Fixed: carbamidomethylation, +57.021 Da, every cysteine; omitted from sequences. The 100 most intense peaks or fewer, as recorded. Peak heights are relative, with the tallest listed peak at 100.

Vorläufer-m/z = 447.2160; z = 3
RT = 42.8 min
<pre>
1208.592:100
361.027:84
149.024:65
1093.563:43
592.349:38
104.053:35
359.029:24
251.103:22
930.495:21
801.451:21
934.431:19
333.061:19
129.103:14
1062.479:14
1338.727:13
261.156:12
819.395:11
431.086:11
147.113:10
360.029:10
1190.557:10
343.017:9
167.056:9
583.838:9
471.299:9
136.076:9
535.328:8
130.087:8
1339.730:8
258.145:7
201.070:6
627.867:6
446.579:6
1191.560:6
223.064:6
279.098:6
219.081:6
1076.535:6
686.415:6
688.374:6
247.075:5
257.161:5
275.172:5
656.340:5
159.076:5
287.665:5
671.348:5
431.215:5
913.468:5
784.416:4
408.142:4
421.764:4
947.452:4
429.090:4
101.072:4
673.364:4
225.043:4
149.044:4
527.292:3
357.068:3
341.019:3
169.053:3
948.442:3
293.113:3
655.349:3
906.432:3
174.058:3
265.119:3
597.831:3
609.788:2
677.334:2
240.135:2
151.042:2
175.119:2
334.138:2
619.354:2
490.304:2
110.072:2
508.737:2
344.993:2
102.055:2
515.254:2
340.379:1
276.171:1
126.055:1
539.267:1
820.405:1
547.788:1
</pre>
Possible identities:
1) MDYEIRQEQK, probability 0.99
Modifications: none; Elemental formula: C56H90N16O20S; Calculated monoisotopic mass: 1338.6238 Da; Intensity explained: 37%; Bonds covered: 7 of 9
Annotation: 101.072 is Q immonium; 102.055 is E immonium; 104.053 is M immonium; 129.103 is y1-H2O; 130.087 is y1-NH3; 136.076 is Y immonium; 147.113 is y1; 219.081 is a2; 247.075 is b2; 257.161 is y2-H2O; 258.145 is y2-NH3; 275.172 is y2; 408.142 is int DYE; 527.292 is int EIRQ; 671.348 is y5-NH3; 688.374 is y5; 801.451 is y6; 913.468 is y7-NH3; 930.495 is y7; 1076.535 is y8-NH3; 1093.563 is y8; 1208.592 is y9

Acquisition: The sample under study is from Salmonella enterica subsp. enterica serovar Typhimurium str. 14028S. Sample details: strain: 14028s (NCTC 12023); genotype: wild type; material: whole cell lysate; treatment: growth temperature 20 °C; medium: LB medium. Proteins were proteolysed with trypsin. Which instrument? Q Exactive.